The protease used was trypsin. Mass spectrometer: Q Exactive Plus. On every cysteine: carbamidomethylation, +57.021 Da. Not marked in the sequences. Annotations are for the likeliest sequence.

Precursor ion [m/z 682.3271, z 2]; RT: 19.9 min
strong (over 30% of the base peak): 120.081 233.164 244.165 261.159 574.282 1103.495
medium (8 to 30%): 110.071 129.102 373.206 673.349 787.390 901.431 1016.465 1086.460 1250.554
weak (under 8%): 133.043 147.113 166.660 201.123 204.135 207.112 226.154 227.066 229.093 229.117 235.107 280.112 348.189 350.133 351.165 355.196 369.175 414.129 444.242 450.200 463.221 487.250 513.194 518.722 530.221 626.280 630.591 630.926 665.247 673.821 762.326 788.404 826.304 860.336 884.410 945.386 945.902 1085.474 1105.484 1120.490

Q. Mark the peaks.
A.
ion	m/z
imm F	120.08
y1-H2O	129.10
y1	147.11
internal FS-CO	207.11
y2-H2O	226.15
internal NN	229.09
a2	233.16
internal FS	235.11
y2	244.17
b2	261.16
b3	348.19
internal FSD	350.13
y3-H2O	355.20
y3	373.21
b4	463.22
y4	487.25
y5	574.28
y6	673.35
p-NH3(2+)	673.82
y7	787.39
y8-NH3	884.41
y8	901.43
y9	1016.47
y10-H2O	1085.47
y10-NH3	1086.46
y10	1103.50
b10	1120.49
y11	1250.55

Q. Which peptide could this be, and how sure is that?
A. LFSDNNVSNEPK [0.99]

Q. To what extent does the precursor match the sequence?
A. The deviation from the calculated m/z of 682.3281 is -1.4 ppm.

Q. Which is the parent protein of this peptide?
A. alpha-glucosidase (NEZAVI_LOCUS4851, A0A9P0E5J9), residues 19 to 30.

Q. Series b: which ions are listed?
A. b2, b3, b4 and b10.